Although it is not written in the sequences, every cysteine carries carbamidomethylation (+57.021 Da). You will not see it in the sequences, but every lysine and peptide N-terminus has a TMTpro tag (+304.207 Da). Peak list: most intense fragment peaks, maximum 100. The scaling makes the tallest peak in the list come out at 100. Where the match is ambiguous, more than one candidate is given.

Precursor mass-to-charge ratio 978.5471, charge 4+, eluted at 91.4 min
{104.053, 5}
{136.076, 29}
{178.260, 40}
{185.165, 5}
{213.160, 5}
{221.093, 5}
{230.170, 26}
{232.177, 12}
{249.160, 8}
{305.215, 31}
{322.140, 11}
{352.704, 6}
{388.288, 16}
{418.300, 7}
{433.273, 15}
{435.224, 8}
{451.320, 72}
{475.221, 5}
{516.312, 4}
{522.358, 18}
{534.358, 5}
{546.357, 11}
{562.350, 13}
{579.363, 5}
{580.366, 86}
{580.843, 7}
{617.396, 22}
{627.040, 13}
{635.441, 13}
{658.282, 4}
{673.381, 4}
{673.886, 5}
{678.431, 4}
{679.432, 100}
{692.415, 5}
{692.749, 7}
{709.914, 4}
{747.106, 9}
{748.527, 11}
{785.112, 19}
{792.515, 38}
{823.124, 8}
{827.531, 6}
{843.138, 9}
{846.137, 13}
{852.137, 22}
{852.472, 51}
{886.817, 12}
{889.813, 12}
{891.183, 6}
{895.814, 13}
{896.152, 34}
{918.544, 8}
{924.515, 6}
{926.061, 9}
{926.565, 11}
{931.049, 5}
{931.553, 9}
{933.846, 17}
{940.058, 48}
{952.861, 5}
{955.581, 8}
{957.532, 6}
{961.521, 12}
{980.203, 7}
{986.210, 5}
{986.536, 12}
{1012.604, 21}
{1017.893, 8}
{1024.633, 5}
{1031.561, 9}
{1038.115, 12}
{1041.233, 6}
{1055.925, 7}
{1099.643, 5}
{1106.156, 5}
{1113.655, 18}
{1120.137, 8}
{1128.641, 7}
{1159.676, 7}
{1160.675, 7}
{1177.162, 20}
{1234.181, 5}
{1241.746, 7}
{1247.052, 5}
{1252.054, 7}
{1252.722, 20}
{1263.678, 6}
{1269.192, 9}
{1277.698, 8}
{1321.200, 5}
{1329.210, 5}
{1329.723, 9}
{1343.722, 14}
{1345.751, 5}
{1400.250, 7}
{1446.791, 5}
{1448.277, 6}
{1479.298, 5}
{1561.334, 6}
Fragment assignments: 451.32 [y(1) +K]; 580.37 [y(2) +E]; 679.43 [y(3) +V]; 792.52 [y(4) +I]; 955.58 [y(5) +Y]; 1012.60 [y(6) +G]; 1113.66 [y(7) +T]; 352.70 [b(3)^2 +RNE]; 918.54 [b(5) +IT]; 516.31 [b(6)^2 +L]; 1159.68 [b(7) +Q]; 1345.75 [b(8) +W]; 673.38 [b(8)^2]; 1446.79 [b(9) +T]; 940.06 [b(10)^2 +K]; 627.04 [b(10)^3]; 1038.12 [b(12)^2 +PV]; 692.42 [b(12)^3]; 1177.16 [b(14)^2 +YD]; 785.11 [b(14)^3]; 1234.18 [b(16)^2 +GG]; 823.12 [b(16)^3]; 1277.70 [b(17)^2 +S]; 852.14 [b(17)^3]; 895.81 [b(18)^3 +M]; 986.21 [b(21)^3 +ITG]; 562.35 [y(2)-H2O]; 931.05 [b(10)-H2O^2]; 931.55 [b(10)-NH3^2]; 1269.19 [b(17)-NH3^2]; 185.17 [internal-IV-CO]; 213.16 [internal-IV]; 221.09 [internal-GY]; 322.14 [internal-TGY]; 435.22 [internal-ITGY]; 475.22 [internal-PVYD]; 534.36 [internal-TK]; 104.05 [imm. M]; 136.08 [imm. Y]; 305.22 [cleaved tag]; 673.89 [b(8)^2 M+1]; 692.75 [b(12)^3 M+1]; 852.47 [b(17)^3 M+1]; 896.15 [b(18)^3 M+1]; 986.54 [b(21)^3 M+1]; 1160.68 [b(7) M+1]
Putative peptide: RNEITLQWTKPVYDGGSMITGYIVEK
How sure: 99%
Competing matches: none
Molecular formula: C159[13C]21H287N37[15N]6O50S
Theoretical neutral mass: 3910.1484 Da
Precursor error: +2.8 ppm
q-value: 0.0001
Source protein: Titin (Ttn, A2ASS6)
Species: Mus musculus
Measured neutral mass: 3910.159 Da
Residues whose order the peaks leave open: R1-E3, I4-T5, P11-V12, Y13-D14

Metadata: The specimen is from Mus musculus. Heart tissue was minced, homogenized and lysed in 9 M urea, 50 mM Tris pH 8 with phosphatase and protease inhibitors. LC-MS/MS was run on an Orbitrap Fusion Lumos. Sample details: material: heart. The proteins were cleaved with trypsin. MS2 spectra: HCD, acquired on Orbitrap Fusion Lumos.